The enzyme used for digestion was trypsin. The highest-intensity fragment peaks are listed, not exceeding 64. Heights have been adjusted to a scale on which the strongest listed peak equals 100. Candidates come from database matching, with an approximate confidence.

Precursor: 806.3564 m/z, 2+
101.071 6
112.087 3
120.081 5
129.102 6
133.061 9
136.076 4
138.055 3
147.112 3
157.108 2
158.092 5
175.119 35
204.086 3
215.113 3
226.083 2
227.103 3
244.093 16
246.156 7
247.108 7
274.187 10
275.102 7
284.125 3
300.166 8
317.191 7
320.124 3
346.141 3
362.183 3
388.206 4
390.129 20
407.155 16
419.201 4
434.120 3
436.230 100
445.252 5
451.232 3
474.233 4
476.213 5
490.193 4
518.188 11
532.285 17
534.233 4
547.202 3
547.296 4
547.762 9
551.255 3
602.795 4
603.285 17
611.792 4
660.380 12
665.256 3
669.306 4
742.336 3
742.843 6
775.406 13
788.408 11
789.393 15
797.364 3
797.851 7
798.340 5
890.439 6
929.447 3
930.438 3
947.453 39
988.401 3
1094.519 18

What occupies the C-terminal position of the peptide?
Arginine, i.e. R.

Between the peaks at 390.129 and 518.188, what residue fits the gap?
The gap is 128.059, which matches glutamine (Q), residue mass 128.059.

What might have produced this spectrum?
[-17.0265]-QYDQFGDDKSQAAR
P(correct): 99%
Next best: none

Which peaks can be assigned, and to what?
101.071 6 imm(Q)
112.087 3 imm(R-17)
120.081 5 imm(F)
129.102 6 ?
133.061 9 ?
136.076 4 imm(Y)
138.055 3 ?
147.112 3 ?
157.108 2 y1-18
158.092 5 y1-17
175.119 35 y1
204.086 3 ?
215.113 3 ?
226.083 2 ?
227.103 3 ?
244.093 16 internal-DQ
246.156 7 y2
247.108 7 a2
274.187 10 ?
275.102 7 b2
284.125 3 ?
300.166 8 y3-17
317.191 7 y3
320.124 3 internal-FGD
346.141 3 ?
362.183 3 ?
388.206 4 y7(2+)
390.129 20 b3
407.155 16 internal-YDQ
419.201 4 ?
434.120 3 ?
436.230 100 ?
445.252 5 y4
451.232 3 ?
474.233 4 y9(2+)
476.213 5 ?
490.193 4 a4
518.188 11 b4
532.285 17 y5
534.233 4 ?
547.202 3 ?
547.296 4 ?
547.762 9 y10(2+)
551.255 3 ?
602.795 4 y11-18(2+)
603.285 17 y11-17(2+)
611.792 4 y11(2+)
660.380 12 y6
665.256 3 b5
669.306 4 y12(2+)
742.336 3 ?
742.843 6 ?
775.406 13 y7
788.408 11 ?
789.393 15 ?
797.364 3 ?
797.851 7 ?
798.340 5 ?
890.439 6 y8
929.447 3 y9-18
930.438 3 ?
947.453 39 y9
988.401 3 ?
1094.519 18 y10